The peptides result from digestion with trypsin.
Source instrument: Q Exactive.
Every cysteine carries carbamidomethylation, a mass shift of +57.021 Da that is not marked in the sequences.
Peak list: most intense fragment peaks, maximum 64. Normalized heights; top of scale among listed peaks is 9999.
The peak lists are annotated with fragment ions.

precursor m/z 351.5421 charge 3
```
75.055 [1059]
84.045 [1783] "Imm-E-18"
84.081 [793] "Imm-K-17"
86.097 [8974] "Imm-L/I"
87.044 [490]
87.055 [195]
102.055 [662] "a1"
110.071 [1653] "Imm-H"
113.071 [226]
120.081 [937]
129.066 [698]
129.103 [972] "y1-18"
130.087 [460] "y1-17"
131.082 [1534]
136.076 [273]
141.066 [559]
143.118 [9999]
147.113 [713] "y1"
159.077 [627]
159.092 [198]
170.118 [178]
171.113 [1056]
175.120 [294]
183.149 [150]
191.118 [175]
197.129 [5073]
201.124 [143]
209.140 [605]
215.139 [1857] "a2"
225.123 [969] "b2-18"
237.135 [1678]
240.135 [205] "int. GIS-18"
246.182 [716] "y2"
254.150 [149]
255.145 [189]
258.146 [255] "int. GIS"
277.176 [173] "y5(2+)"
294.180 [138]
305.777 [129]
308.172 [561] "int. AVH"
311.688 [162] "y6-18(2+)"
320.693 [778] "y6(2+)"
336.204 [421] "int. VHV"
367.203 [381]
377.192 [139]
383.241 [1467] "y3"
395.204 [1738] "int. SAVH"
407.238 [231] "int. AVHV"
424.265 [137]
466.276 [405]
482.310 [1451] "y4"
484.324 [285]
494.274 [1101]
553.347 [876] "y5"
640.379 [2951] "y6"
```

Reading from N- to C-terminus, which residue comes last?
Lysine, i.e. K.

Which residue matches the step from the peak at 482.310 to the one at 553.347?
The interval measures 71.037 and matches alanine (A), residue mass 71.037.

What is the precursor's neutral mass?
That works out to 1051.604 Da: (m/z − 1.00728) × 3.

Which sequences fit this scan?
1) ELGISAVHVK [secure, 99%]

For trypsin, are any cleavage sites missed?
The peptide contains none.

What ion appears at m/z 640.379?
m/z 640.379: y6, the last 6 residues (SAVHVK), charge 1+.

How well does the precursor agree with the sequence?
Taking 351.5415 as the calculated m/z, the error equals +1.8 ppm.